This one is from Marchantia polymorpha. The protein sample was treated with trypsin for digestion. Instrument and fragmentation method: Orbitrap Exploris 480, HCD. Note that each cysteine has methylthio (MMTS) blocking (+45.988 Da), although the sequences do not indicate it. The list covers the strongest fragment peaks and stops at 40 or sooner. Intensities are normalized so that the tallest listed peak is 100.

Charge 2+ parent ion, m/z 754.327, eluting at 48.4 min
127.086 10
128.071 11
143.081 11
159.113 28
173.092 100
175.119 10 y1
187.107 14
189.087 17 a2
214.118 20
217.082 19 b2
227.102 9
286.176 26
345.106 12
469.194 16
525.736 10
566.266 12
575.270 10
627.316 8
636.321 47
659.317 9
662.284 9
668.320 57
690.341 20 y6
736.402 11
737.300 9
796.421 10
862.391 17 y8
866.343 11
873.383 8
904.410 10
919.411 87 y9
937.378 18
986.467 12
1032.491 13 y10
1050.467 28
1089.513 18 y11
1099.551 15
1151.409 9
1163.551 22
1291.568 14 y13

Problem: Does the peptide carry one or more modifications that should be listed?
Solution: No, none.

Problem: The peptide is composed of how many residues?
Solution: Peptide length = 15 residues.

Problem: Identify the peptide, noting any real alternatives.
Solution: SESDGLGGDAEEVSR (99%)